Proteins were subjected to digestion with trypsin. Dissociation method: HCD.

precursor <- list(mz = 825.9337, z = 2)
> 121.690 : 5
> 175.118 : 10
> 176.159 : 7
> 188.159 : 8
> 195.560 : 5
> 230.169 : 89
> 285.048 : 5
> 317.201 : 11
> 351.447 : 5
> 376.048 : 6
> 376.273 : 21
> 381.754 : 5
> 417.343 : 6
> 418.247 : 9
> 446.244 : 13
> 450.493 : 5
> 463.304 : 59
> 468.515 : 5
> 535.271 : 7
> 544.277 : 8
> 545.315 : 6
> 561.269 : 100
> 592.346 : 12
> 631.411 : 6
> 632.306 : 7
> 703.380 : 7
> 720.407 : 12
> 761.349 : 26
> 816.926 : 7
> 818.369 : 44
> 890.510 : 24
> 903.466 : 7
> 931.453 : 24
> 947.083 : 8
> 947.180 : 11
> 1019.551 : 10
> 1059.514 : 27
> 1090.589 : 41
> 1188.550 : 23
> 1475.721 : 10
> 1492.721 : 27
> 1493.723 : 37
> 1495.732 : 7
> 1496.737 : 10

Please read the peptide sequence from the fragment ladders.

In neutral form, the 2+ precursor at m/z 825.9337 has a mass of 1649.853 Da.

From the C-terminus, the y series, with water plus one proton (19.018) as its origin:
y1 376.273: +357.255 = K(+229.16)
y2 463.304: +87.031 = S
y3 592.346: +129.042 = E
y4 720.407: +128.061 = Q
y6 890.510: +170.103 = tentatively A + V, or G + L/I, order unknown
y7 1019.551: +129.041 = E
y8 1090.589: +71.038 = A
Between the last y ion and the whole peptide (MH+): 560.27 = an unresolved gap

From a start of one proton (1.007), the b ions read from the N-terminal end:
b1 317.201: +316.194 = S with the terminal +229.16
b2 446.244: +129.043 = E
b3 561.269: +115.025 = D
b4 632.306: +71.037 = A
b5 761.349: +129.043 = E
b6 818.369: +57.020 = G
b7 931.453: +113.084 = L/I
b8 1059.514: +128.061 = Q
b9 1188.550: +129.036 = E
What remains between the final b ion and the whole peptide (MH+, less water)? 444.30 = tentatively K(+229.16) + S, order unknown

For the matched peptide, (tmt)-SEDAEGLQESK(tmt), the calculated mass is 1649.851 Da. The ladders do not distinguish L from I.

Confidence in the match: 99%
Assignments: {"230.17": "tag ion", "317.20": "b1", "376.27": "y1", "418.25": "a2", "446.24": "b2", "463.30": "y2", "561.27": "b3", "592.35": "y3", "632.31": "b4", "703.38": "y4-NH3", "720.41": "y4", "761.35": "b5", "816.93": "precursor-H2O++", "818.37": "b6", "890.51": "y6", "931.45": "b7", "1019.55": "y7", "1059.51": "b8", "1090.59": "y8", "1188.55": "b9"}